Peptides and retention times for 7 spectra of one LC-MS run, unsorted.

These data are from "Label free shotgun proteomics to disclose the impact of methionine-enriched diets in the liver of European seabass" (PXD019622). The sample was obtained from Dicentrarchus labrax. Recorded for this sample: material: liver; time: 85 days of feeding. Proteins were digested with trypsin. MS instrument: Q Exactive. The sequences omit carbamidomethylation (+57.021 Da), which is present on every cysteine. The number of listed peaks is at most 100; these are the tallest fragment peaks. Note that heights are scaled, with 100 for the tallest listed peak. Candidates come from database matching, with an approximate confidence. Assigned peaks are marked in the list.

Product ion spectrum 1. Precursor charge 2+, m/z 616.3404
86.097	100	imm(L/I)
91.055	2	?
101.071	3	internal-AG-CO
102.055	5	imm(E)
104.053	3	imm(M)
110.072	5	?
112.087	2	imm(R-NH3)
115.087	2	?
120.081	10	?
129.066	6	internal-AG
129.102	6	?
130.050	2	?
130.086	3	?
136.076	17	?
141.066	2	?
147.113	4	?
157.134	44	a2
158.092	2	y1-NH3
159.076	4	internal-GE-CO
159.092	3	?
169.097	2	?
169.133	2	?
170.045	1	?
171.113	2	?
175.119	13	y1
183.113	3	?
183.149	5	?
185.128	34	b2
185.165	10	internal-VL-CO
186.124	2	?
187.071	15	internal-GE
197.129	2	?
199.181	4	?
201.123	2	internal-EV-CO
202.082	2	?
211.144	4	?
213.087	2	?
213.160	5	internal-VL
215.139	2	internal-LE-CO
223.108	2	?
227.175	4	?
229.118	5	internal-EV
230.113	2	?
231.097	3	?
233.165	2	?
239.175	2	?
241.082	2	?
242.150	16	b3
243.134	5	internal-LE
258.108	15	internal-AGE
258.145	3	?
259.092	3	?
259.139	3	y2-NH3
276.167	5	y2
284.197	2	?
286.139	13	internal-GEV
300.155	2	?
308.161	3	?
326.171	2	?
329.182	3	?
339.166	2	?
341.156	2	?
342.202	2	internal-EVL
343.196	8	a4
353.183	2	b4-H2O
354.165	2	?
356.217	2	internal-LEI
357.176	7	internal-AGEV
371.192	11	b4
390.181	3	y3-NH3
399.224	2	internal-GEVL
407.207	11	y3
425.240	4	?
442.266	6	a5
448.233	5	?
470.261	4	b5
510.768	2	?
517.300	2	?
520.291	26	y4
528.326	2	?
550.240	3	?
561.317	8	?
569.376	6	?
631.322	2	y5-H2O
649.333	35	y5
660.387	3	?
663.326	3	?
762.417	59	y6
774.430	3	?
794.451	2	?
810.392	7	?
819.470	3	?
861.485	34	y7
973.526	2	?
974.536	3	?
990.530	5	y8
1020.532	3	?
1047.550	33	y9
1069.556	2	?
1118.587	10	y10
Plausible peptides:
1) LAGEVLEIMTR (confident, 99%)
RT: 101.7 min

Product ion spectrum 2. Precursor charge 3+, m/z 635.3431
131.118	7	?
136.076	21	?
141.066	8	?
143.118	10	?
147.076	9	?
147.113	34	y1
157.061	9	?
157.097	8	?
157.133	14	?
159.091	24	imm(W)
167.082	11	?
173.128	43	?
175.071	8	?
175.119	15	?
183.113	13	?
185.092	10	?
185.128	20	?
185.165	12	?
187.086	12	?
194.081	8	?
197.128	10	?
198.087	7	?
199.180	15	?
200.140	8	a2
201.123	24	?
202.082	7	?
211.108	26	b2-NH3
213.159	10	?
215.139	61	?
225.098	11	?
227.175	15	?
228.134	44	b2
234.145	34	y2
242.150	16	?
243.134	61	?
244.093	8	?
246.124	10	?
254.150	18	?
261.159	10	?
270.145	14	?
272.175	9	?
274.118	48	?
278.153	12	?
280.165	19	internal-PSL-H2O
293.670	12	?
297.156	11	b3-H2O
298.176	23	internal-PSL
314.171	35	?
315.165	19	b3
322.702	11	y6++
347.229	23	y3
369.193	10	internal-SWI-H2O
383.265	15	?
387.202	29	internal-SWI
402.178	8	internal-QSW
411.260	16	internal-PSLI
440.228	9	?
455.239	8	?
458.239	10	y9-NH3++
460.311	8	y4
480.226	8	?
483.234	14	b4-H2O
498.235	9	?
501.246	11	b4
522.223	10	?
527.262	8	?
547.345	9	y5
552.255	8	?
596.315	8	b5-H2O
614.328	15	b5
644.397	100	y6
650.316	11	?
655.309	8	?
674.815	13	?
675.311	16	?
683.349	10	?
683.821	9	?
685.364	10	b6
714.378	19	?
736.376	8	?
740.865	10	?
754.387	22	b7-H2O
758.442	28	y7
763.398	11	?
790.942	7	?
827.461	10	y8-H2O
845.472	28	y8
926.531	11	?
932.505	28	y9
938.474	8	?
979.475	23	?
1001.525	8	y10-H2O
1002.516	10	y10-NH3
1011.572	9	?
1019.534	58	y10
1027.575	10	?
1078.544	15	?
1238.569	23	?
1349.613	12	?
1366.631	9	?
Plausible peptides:
1) VQSWIASISSSNPSLISK (confident, 99%)
Likely also present: LEALIQCVSELKDEMK, charge 3, m/z 635.99; its peaks: 243.134 [b2], 278.153 [y2], 314.171 [b3], 522.223 [y4], 650.316 [y5], 763.398 [y6], 979.475 [y8], 1078.544 [y9], 1238.569 [y10], 1366.631 [y11]
RT: 111.9 min

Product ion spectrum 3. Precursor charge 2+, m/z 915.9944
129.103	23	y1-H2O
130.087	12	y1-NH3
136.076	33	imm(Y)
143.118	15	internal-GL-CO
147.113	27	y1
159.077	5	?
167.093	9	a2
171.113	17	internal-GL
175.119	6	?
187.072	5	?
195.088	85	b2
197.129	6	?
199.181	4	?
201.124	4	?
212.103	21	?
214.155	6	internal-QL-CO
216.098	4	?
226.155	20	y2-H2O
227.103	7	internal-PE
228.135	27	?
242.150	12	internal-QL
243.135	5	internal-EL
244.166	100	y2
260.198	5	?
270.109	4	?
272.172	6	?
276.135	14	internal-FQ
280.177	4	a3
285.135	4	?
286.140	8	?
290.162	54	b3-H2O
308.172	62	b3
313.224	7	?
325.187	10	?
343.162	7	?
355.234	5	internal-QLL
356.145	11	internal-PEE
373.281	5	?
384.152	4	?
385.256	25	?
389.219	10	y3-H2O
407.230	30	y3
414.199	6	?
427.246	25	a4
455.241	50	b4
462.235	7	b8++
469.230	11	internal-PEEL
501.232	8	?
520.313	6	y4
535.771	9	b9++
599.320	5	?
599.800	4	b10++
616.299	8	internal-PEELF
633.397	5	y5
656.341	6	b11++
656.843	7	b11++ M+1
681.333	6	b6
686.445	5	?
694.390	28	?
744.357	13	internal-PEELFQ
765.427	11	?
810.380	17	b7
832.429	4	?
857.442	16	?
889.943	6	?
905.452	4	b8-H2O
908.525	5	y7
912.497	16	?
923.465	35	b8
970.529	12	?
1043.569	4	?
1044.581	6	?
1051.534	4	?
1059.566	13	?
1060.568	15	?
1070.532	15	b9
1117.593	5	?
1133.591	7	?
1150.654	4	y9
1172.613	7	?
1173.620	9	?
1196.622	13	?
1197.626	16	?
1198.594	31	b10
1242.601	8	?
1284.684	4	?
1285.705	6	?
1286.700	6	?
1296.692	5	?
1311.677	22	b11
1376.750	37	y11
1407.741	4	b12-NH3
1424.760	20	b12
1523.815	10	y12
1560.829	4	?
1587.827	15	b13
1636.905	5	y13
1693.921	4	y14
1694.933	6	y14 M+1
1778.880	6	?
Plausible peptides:
1) HGLFPEELFQLLYPK (confident, 99%)
Likely also present: DATNVGDEGGFAPNILENNEALELLK, charge 3, m/z 915.12; its peaks: 187.072 [b2], 260.198 [y2], 373.281 [y3], 501.232 [b5], 686.445 [y6], 1043.569 [y9], 1172.613 [y10], 1285.705 [y11]
RT: 145.4 min

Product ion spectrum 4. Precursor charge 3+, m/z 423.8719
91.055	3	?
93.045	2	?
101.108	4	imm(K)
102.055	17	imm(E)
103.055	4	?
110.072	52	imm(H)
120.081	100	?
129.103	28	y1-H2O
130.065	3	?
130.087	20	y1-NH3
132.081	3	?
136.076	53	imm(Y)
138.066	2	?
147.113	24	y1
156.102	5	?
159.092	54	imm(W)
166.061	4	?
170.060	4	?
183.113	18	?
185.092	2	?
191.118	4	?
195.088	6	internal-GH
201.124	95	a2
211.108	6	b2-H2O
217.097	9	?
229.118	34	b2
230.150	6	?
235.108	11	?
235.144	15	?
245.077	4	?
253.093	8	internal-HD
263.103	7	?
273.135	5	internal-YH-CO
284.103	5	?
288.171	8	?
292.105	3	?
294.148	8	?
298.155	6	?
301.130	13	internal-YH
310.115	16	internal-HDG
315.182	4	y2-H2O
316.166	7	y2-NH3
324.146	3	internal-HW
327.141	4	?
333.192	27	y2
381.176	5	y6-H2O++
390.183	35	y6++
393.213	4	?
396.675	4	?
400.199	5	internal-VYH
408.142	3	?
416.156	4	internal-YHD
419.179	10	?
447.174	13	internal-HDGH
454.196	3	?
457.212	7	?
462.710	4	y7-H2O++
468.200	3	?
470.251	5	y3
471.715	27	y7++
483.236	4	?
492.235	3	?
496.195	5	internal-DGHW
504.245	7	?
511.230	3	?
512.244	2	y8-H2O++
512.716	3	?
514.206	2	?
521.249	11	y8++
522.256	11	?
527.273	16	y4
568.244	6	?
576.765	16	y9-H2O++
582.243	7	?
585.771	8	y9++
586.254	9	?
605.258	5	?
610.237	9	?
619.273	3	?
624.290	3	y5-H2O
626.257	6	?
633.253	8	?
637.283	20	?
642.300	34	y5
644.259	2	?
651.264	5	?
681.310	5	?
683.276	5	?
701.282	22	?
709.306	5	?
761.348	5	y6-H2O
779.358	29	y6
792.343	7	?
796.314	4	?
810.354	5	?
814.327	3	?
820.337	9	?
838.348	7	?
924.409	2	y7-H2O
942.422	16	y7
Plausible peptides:
1) VEVYHDGHWK (confident, 99%)
RT: 23.4 min

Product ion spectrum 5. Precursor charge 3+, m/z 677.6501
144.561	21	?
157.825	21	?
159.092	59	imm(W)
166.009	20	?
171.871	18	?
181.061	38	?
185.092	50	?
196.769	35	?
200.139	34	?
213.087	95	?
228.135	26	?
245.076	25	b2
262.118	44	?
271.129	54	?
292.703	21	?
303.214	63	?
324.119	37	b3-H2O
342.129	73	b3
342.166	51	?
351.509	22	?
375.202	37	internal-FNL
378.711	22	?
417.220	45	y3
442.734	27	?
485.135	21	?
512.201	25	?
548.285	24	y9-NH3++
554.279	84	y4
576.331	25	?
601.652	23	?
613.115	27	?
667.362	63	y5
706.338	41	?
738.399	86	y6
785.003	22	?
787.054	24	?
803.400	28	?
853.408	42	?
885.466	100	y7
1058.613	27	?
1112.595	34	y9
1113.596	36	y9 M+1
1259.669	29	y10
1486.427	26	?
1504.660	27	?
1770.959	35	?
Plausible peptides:
1) EDPDEWFNLFAIHQNR (confident, 99%)
RT: 136.6 min

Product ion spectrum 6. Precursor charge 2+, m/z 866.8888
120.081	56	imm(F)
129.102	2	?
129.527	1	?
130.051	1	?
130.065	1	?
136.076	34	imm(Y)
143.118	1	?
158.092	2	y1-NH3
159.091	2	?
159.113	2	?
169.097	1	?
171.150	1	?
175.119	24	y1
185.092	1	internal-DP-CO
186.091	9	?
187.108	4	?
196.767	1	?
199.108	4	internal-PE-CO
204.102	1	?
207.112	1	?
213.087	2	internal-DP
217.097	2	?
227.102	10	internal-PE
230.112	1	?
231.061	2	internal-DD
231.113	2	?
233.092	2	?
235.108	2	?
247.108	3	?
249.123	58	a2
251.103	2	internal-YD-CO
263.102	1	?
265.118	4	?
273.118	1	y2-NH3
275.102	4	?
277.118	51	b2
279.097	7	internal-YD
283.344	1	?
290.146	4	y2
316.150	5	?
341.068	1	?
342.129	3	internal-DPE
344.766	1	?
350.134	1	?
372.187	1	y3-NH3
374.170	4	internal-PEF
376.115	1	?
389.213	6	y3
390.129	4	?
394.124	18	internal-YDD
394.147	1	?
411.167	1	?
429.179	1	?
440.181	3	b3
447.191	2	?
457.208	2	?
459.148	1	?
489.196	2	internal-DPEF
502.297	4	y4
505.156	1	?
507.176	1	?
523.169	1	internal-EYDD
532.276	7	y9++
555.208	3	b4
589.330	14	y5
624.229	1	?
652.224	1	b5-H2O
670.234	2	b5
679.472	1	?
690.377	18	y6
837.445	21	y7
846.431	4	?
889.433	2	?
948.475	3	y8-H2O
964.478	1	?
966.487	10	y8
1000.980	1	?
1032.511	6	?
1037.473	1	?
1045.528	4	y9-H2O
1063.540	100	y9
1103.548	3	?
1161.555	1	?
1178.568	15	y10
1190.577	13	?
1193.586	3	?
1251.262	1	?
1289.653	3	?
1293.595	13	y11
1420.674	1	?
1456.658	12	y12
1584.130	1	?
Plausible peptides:
1) FEYDDPEFTSLVDR (confident, 99%)
RT: 114.5 min

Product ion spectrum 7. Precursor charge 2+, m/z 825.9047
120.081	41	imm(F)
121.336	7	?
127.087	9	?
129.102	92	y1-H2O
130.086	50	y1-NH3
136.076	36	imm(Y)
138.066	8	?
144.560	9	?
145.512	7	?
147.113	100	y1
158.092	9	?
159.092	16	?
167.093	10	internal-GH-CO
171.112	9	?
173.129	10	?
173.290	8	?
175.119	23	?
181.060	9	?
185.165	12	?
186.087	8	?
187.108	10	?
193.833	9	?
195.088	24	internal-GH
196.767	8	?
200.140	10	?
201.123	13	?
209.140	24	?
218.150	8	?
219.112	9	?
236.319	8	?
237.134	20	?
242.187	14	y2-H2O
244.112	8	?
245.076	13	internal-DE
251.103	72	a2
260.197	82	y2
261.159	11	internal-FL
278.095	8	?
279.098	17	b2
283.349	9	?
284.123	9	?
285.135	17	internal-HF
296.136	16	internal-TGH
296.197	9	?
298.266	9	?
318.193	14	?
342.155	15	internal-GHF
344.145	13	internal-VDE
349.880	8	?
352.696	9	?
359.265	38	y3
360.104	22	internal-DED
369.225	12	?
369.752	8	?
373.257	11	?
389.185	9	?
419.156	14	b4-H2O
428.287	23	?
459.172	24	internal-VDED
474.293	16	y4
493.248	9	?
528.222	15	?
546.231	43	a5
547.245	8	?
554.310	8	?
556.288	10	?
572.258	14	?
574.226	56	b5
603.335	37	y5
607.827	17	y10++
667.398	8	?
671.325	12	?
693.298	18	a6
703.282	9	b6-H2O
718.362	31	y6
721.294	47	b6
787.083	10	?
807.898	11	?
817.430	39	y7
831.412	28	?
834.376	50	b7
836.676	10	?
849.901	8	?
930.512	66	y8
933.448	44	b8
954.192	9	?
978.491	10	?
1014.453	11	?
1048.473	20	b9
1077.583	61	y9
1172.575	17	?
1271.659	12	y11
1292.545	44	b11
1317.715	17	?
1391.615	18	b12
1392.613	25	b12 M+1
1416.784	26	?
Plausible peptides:
1) DYTGHFLVDEDVLK (confident, 99%)
RT: 98.5 min